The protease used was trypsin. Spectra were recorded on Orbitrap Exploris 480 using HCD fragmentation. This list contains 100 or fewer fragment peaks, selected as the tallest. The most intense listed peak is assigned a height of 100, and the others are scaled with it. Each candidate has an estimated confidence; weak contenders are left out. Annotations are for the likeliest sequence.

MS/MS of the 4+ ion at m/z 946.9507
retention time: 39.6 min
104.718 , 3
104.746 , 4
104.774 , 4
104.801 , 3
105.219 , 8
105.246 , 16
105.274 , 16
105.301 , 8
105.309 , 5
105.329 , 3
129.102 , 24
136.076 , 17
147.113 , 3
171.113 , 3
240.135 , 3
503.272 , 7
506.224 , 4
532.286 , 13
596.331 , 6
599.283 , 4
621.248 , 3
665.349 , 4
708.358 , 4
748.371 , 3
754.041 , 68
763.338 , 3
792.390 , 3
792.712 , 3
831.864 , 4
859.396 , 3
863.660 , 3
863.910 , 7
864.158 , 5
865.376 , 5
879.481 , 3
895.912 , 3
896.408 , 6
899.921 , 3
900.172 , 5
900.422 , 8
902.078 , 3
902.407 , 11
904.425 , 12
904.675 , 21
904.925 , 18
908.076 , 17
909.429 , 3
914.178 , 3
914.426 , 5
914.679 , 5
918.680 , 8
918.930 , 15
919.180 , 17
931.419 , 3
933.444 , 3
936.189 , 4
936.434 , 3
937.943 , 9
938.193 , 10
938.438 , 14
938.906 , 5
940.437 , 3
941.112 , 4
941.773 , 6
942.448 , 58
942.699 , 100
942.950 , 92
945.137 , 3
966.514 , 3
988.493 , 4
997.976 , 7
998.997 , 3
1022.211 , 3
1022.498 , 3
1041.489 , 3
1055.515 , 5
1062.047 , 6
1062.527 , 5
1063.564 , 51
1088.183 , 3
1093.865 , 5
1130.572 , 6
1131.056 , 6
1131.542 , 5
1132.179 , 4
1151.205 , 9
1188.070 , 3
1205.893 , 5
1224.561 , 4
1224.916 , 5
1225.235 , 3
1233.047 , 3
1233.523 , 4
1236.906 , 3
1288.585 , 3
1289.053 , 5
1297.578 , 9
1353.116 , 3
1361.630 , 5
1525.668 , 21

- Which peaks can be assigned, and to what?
  y1 (147.11), y7 (665.35), y9 (879.48), y10 (966.51), y11 (1063.56), y11++ (532.29), y12++ (596.33), y18++ (933.44), y19++ (997.98), y20++ (1062.05), y20+++ (708.36), y21++ (1130.57), y21+++ (754.04), y22++ (1188.07), y22+++ (792.39), y26+++ (945.14), y29+++ (1055.52), y30+++ (1093.87), y31+++ (1132.18), y32+++ (1151.21), y32++++ (863.66), y33++++ (904.43), y34+++ (1224.56), y34++++ (918.68), b2 (171.11), b5 (506.22), b6 (621.25), b14 (1525.67), b14++ (763.34), b15++ (831.86), b16++ (895.91), b22++ (1233.05), b23++ (1297.58), b23+++ (865.38), b24++ (1361.63), b24+++ (908.08), b25+++ (940.44), y1-H2O (129.10), b23-NH3++ (1289.05), b24-NH3++ (1353.12), precursor-H2O++++ (942.45), precursor-NH3++++ (942.70), immonium Y (136.08), y32++++ 13C (863.91), y32++++ 13C2 (864.16), b16++ 13C (896.41), y33++++ 13C (904.68), y33++++ 13C2 (904.93), y34++++ 13C (918.93), y34++++ 13C2 (919.18), precursor-NH3++++ 13C (942.95)

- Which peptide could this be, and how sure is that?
  LGYGDDTTEKTQTN(deam)HKEENTSNEKPSTITSATSAK, probability 85%; else LGYGDDTTEKTQ(deam)TNHKEENTSNEKPSTITSATSAK, probability 5%
The fragments leave the site open.